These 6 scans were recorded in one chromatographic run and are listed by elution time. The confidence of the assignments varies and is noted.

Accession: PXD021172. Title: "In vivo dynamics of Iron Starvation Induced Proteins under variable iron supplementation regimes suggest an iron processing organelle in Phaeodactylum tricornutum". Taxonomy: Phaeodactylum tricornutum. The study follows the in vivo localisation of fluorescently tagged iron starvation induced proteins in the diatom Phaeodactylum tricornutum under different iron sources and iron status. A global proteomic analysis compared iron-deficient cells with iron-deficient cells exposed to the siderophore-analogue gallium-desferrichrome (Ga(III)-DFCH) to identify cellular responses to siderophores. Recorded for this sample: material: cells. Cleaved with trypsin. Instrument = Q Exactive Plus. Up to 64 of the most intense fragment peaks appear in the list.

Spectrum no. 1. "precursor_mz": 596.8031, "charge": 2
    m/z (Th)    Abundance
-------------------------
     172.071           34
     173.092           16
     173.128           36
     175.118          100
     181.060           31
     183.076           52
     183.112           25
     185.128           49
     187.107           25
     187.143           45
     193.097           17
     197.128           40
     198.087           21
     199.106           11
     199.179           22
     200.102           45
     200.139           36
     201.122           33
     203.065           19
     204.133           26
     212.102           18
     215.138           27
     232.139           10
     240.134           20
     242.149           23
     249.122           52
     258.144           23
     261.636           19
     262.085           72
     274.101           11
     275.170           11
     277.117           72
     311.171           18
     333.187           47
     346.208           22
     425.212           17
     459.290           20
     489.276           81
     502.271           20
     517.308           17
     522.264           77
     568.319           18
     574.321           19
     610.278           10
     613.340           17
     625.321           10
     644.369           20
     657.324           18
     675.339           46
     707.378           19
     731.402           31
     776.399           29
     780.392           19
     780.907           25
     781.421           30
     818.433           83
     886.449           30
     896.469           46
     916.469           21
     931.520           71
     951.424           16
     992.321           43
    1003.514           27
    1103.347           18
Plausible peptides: unknown

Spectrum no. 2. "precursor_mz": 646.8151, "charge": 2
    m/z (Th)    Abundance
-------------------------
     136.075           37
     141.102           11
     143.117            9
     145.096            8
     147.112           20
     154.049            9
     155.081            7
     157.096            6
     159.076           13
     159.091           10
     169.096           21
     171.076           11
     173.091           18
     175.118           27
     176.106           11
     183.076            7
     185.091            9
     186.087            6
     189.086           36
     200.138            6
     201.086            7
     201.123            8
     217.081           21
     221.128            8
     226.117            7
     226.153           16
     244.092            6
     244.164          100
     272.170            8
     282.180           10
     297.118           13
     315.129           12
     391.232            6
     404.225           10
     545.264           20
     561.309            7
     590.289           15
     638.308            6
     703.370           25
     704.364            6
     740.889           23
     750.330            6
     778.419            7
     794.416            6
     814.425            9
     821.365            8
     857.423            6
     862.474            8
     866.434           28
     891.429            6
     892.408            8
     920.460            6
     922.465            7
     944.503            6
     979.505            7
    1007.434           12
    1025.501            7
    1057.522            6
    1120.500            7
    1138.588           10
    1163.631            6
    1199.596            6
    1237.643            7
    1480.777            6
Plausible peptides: unidentified

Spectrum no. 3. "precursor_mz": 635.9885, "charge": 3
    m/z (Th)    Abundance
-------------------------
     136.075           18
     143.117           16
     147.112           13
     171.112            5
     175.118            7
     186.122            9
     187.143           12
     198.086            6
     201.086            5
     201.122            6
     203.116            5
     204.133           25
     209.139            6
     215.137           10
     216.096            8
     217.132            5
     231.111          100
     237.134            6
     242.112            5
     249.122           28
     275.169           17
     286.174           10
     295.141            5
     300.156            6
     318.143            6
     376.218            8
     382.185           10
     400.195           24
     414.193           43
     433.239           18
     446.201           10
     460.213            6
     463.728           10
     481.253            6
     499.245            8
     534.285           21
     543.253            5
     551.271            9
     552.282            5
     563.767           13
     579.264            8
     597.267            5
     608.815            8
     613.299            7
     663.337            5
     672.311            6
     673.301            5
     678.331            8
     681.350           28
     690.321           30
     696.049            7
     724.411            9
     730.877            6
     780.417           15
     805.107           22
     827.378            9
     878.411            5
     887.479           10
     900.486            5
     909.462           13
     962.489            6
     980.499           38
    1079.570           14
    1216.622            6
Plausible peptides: unidentified

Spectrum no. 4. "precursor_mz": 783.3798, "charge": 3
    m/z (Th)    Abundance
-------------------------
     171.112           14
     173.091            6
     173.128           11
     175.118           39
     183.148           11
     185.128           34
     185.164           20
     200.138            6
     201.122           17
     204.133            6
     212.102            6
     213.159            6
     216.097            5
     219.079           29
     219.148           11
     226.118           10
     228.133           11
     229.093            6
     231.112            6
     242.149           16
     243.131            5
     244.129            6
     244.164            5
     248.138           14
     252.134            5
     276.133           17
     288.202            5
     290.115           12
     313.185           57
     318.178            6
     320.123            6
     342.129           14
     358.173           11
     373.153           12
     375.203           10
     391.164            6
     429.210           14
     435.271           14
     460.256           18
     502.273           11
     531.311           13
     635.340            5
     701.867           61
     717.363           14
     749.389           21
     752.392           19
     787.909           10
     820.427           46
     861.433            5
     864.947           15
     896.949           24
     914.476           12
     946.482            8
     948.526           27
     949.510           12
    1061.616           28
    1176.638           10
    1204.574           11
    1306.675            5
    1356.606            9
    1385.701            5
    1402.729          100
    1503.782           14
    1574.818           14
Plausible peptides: unidentified

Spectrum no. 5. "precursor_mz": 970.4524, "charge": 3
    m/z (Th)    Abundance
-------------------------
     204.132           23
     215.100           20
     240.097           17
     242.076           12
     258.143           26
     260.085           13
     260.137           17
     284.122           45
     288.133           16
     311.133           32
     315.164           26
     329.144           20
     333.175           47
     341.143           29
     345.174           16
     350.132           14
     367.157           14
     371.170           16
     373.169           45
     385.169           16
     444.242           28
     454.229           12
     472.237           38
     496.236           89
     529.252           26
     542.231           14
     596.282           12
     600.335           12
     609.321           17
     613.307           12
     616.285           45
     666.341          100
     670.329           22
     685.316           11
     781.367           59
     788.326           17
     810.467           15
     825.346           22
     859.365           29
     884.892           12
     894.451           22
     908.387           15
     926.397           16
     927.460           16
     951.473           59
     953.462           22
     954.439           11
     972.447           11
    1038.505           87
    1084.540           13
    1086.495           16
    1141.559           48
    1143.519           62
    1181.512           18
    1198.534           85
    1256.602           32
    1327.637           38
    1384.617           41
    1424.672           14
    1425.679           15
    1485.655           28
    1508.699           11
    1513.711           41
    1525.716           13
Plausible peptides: no peptide assigned

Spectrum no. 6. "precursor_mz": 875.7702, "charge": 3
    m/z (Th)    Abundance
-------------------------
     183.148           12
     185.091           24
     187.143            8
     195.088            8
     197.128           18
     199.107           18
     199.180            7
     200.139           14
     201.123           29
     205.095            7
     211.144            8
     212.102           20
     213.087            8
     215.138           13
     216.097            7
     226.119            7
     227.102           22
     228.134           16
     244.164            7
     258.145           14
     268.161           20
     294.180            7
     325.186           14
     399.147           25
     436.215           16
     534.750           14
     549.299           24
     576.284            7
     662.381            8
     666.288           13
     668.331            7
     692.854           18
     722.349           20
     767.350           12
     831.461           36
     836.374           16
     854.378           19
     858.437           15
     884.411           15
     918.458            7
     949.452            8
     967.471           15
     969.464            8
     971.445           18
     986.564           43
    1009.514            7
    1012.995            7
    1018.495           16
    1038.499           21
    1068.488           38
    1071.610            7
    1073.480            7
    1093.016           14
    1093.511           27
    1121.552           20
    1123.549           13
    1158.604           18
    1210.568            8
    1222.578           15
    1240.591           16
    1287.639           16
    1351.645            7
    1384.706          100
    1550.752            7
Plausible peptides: none found